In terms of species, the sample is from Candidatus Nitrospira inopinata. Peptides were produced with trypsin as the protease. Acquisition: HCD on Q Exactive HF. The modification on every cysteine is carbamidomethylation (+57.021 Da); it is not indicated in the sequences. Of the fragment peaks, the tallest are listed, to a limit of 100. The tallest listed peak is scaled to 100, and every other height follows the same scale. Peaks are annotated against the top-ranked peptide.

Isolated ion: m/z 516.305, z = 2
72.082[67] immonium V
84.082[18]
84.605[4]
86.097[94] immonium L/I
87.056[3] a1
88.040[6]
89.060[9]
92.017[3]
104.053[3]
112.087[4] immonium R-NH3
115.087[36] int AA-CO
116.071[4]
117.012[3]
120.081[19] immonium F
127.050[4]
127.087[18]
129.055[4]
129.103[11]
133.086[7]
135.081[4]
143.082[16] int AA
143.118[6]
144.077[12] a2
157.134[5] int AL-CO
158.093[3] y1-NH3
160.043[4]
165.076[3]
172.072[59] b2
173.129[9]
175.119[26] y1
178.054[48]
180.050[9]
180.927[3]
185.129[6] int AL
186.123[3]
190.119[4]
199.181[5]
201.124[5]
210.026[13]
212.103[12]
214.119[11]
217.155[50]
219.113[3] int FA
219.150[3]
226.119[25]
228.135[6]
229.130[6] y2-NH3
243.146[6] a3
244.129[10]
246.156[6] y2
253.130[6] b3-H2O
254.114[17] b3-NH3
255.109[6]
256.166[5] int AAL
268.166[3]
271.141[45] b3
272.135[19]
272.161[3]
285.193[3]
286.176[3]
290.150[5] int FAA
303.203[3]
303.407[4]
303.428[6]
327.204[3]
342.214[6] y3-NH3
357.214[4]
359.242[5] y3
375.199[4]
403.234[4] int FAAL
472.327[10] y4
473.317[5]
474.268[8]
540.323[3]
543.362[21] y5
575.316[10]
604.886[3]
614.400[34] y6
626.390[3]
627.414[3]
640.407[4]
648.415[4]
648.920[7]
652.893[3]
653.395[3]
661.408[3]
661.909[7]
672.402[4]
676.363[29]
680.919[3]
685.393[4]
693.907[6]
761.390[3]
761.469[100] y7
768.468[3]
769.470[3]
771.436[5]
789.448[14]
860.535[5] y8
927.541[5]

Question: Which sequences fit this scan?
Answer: NGVFAALLAR [firm]

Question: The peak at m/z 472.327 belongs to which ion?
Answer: The peak at m/z 472.327 is the ion y4, which here means the last 4 residues (LLAR), charge 1+.

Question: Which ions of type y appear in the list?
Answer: y1, y2, y3, y4, y5, y6, y7 and y8.

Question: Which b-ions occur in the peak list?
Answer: b2 and b3.